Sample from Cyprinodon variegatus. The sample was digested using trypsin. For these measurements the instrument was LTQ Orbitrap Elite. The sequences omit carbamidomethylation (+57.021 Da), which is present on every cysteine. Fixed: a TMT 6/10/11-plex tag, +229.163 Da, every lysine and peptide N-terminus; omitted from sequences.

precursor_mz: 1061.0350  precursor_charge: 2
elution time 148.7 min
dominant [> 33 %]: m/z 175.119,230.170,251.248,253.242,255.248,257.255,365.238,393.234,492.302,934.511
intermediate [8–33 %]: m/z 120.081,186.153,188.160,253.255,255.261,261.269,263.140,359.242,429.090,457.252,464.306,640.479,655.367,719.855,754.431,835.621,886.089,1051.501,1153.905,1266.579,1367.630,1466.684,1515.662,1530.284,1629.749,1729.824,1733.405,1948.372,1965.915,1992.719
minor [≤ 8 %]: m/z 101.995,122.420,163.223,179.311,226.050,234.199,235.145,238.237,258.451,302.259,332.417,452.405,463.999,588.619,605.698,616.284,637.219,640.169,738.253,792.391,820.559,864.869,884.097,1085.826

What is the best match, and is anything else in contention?
YVYVTGCDSGFGNLLAR (99%)

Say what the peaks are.
175.119 = y1 +R, 359.242 = y3 +LA, 934.511 = y9, 1266.579 = y12 +GCD, 1367.630 = y13 +T, 1466.684 = y14 +V, 1629.749 = y15 +Y, 393.234 = b1 +Y, 492.302 = b2 +V, 655.367 = b3 +Y, 754.431 = b4 +V, 365.238 = a1, 464.306 = a2, 120.081 = immonium F, 230.170 = cleaved tag

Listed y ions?
y1, y3, y9, y12, y13, y14 and y15.